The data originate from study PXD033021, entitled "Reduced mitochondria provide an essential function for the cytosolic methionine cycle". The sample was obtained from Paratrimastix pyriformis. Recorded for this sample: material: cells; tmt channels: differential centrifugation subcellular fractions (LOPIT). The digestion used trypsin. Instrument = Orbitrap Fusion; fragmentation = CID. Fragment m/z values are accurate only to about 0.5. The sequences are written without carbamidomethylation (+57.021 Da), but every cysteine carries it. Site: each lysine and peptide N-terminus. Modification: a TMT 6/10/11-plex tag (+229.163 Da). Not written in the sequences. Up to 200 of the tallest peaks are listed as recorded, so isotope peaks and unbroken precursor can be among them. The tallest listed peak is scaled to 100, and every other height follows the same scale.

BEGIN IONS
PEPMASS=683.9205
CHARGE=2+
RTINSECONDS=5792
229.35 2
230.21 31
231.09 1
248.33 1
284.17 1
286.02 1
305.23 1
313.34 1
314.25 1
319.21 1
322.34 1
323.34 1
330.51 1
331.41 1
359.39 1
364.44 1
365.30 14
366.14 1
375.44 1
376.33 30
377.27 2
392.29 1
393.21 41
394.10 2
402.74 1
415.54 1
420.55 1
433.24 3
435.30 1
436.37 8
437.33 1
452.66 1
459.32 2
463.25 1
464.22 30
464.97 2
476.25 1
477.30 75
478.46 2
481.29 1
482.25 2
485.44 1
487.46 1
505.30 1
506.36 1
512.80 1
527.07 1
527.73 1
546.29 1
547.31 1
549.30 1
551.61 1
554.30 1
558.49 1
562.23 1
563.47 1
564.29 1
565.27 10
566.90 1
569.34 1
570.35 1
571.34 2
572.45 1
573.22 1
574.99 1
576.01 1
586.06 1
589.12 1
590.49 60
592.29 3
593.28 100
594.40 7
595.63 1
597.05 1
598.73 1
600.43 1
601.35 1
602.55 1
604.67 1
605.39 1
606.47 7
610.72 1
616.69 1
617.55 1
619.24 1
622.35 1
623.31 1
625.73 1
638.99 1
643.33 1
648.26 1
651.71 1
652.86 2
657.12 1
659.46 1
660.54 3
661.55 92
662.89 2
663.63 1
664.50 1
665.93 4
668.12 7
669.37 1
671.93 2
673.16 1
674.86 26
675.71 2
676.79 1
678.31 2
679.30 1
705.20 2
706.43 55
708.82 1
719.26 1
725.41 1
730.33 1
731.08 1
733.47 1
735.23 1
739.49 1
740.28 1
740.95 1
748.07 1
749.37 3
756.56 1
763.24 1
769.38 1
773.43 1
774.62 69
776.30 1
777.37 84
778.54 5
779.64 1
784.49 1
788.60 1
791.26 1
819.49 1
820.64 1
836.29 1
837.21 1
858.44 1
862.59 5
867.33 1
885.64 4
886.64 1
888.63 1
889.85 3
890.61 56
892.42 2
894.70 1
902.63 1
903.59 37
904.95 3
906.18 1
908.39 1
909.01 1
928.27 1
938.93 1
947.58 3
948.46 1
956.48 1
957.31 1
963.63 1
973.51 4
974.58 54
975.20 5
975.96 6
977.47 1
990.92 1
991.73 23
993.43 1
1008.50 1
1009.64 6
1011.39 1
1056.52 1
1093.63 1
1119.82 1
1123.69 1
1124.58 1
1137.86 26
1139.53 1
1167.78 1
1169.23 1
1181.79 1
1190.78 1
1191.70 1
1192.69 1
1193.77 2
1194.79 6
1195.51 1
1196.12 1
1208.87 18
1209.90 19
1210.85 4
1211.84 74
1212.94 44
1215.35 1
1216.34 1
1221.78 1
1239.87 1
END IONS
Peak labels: a1 (365.30), y1 (376.33), y1 13C (377.27), b1 (393.21), b1 13C (394.10), a2 (436.37), y2-H2O (459.32), b2 (464.22), y2 (477.30), y2 13C (478.46), a3 (565.27), y3 (590.49), b3 (593.28), b3 13C (594.40), y4 (661.55), prec-H2O++ (674.86), b4 (706.43), y5 (774.62), b5 (777.37), b5 13C (778.54), a6 (862.59), y6-H2O (885.64), y6-H2O 13C (886.64), b6 (890.61), y6 (903.59), b7-H2O (973.51), y7 (974.58), b7 (991.73)
Best hit: YAELAITK
ID confidence: 0.99
Calculated mass: 1365.8273 Da
Bonds covered: 7 of 7
From protein: Uncharacterized protein (PAPYR_10654, A0ABQ8U5H4)